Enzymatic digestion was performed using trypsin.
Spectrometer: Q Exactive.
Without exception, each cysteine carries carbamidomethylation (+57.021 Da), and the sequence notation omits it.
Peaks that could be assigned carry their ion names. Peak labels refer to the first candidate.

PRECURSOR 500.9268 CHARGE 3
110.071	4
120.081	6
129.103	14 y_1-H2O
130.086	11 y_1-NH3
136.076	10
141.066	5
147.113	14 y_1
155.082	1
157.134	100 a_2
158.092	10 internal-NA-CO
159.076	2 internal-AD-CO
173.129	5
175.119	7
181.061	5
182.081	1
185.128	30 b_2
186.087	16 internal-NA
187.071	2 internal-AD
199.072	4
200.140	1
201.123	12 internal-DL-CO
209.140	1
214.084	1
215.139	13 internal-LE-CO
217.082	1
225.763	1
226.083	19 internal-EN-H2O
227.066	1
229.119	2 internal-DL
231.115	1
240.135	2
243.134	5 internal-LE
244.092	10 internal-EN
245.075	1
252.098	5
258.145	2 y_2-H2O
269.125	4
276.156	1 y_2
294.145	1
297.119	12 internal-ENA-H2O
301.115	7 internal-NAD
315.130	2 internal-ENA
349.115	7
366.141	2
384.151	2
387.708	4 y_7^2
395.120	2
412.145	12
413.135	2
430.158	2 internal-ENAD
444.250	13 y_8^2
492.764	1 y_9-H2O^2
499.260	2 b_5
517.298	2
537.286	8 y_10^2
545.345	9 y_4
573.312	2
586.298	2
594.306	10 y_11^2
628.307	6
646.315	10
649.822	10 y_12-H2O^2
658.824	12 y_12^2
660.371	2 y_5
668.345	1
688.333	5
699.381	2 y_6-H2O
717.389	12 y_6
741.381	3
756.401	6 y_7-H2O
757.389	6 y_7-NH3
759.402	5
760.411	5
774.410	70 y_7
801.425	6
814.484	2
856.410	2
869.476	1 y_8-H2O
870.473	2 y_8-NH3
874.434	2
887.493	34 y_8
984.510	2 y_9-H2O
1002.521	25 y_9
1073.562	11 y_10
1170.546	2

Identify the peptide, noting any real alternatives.
ALENADLGGDRLEK
Certainty: 99%

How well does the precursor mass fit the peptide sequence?
Theory gives m/z 500.9266; the error is then +0.4 ppm.

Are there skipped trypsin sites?
After R11; 1 in total.

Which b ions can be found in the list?
b2 and b5.